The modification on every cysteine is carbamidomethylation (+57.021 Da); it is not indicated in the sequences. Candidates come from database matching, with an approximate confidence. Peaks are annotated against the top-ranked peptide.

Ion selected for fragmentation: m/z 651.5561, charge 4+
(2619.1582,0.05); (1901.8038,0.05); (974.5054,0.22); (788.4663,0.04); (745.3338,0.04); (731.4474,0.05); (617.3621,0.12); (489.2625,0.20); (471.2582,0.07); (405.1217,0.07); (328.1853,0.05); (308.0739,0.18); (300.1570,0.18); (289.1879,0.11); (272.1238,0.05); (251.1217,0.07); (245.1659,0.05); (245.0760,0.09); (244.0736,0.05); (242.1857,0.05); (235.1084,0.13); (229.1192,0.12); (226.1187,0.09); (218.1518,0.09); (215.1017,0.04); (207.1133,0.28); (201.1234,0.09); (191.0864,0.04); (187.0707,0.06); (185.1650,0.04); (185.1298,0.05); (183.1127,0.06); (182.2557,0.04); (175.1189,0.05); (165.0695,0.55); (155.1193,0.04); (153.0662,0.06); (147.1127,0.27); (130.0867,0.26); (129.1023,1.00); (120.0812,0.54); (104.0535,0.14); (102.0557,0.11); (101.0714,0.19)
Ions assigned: y1 +K (147.11); y2 +A (218.15); y3 +A (289.19); y5 +AE (489.26); y6 +K (617.36); y9 +DEL (974.51); b2 +M[+15.9949]C (308.07); y1-H2O (129.10); y1-NH3 (130.09); y2-NH3 (201.12); y5-H2O (471.26); b2-CH4SO (244.07); int(AEA) (272.12); int(LDA) (300.16); int(LVD) (328.19); imm. E (102.06); imm. M (104.05); imm. F (120.08)
First choice: M[+15.9949]CSFMSDDKLDALVDELKAEAAK - 85%
Modifications: oxidation on M1
Molecular formula: C109H179N27O40S3
Mass error: -0.5 ppm
Share of listed intensity explained: 61%
Cleavages seen: 7 of 22
From protein: NADH dehydrogenase chain E (nuoE, Q0KCS6)
Precursor neutral mass: 2602.195 Da

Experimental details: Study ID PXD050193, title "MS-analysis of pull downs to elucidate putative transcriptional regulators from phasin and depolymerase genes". Source species: Cupriavidus necator H16. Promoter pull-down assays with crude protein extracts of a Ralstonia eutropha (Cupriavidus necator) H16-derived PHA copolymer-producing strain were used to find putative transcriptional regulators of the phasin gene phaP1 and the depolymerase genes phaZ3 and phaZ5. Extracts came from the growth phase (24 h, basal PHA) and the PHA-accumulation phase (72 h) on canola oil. The sample: strain: Re2058/pCB113 (derived from H16); material: promoter pull-down eluate from crude protein extract; medium: mineral salts medium with canola oil and urea; treatment: promoter DNA pull-down. enzyme=trypsin. Analysis was carried out on Q Exactive HF. Fragment peaks have been charge-reduced to 1+ wherever their charge could be determined.